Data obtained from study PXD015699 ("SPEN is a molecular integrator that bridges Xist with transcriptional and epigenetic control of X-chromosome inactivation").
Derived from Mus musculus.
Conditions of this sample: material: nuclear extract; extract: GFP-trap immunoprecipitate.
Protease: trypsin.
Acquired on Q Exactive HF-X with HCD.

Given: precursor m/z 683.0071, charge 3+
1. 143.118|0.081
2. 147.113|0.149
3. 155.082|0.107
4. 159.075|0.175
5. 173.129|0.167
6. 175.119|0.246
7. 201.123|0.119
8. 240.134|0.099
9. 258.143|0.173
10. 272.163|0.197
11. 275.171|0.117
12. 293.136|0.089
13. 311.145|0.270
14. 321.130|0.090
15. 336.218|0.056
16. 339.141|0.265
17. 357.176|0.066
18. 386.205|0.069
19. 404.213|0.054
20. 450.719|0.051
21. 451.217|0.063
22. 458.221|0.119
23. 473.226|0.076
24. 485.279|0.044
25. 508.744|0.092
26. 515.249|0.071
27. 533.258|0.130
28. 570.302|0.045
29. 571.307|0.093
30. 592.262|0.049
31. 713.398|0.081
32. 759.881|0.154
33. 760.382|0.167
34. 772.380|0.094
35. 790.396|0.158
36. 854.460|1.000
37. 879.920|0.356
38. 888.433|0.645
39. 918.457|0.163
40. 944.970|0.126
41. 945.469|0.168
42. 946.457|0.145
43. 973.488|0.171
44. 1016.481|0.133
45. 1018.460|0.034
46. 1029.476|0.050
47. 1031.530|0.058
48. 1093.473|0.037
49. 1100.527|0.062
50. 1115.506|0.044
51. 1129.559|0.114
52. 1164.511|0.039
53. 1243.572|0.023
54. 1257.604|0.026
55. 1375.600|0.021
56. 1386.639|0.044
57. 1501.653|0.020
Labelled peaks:
147.113	y1+ +K
275.171	y2+ +Q
404.213	y3+ +E
533.258	y4+ +E
790.396	y6+ +EK
918.457	y7+ +Q
1031.530	y8+ +L
759.881	y12++
888.433	y14++ +QE
944.970	y15++ +I
973.488	y16++ +G
159.075	b2+ +TG
272.163	b3+ +I
473.226	b8++
1016.481	b9+ +A
508.744	b9++
1129.559	b10+ +L
1257.604	b11+ +Q
258.143	y2-NH3+
386.205	y3-H2O+
515.249	y4-H2O+
772.380	y6-H2O+
450.719	y7-H2O++
451.217	y7-NH3++
879.920	y14-NH3++
760.382	y12++ 13C
945.469	y15++ 13C
Best candidate: TGIQEMREALQEKEEQK (confidence 99%)
Formula: C84H143N25O32S
Error: -2.8 ppm
Explained intensity: 52%
Protein match: Splicing factor 3B subunit 2 (Sf3b2, Q3UJB0)
Neutral mass: 2045.999 Da